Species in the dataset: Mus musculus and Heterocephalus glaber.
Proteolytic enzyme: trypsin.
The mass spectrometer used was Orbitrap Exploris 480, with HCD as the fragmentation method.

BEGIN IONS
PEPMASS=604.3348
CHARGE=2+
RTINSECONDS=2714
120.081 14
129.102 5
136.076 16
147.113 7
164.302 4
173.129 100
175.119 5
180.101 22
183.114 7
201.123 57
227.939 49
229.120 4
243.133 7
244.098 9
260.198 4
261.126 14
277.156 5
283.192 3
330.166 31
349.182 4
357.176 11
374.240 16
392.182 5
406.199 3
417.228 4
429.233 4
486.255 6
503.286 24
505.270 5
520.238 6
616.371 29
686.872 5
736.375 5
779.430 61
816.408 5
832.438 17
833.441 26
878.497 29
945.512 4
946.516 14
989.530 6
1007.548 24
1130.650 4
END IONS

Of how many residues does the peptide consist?
Length: 10 residues.

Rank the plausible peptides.
SLEVLYQVEK [0.95]

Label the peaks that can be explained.
y1-18 (129.102) | immonium Y (136.076) | y1 (147.113) | a2 (173.129) | b2-18 (183.114) | b2 (201.123) | int EV (229.120) | int LE (243.133) | int LY (277.156) | b3 (330.166) | int QVE (357.176) | b4 (429.233) | y4-17 (486.255) | y4 (503.286) | int EVLY (505.270) | int YQVE (520.238) | y6 (779.430) | b7-17 (816.408) | b7 (833.441) | y7 (878.497) | y8-18 (989.530) | y8 (1007.548)

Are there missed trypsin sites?
No missed cleavages.

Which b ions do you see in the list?
b2, b3, b4 and b7.

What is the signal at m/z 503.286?
You are looking at y4 at m/z 503.286, which corresponds to the last 4 residues (QVEK), charge 1+.

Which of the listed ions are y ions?
y1, y4, y6, y7 and y8.